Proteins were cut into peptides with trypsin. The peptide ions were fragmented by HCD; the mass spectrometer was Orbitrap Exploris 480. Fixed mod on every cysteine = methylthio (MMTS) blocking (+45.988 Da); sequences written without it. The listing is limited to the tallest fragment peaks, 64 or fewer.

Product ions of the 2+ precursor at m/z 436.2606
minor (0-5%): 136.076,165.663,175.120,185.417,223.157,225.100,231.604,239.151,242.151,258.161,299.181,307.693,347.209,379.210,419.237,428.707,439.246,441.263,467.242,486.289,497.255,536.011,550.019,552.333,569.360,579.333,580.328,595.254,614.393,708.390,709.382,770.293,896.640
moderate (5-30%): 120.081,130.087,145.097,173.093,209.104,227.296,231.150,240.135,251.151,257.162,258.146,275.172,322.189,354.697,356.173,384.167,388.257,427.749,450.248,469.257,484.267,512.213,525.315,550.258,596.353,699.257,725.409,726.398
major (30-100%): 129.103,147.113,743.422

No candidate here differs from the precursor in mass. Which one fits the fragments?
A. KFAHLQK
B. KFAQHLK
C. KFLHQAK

Option A.

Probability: 0.99
Identified fragments: 120.08 [immonium F]; 129.10 [y1-H2O]; 130.09 [y1-NH3]; 147.11 [y1]; 209.10 [internal AH]; 223.16 [internal HL-CO]; 242.15 [internal LQ]; 251.15 [internal HL]; 257.16 [y2-H2O]; 258.15 [y2-NH3]; 258.16 [b2-H2O]; 275.17 [y2]; 299.18 [b5++]; 322.19 [internal AHL]; 347.21 [b3]; 354.70 [b6-NH3++]; 356.17 [internal FAH]; 379.21 [internal HLQ]; 388.26 [y3]; 427.75 [precursor-NH3++]; 450.25 [internal AHLQ]; 467.24 [b4-NH3]; 469.26 [internal FAHL]; 484.27 [b4]; 525.32 [y4]; 580.33 [b5-NH3]; 596.35 [y5]; 708.39 [b6-NH3]; 725.41 [b6]; 726.40 [y6-NH3]; 743.42 [y6]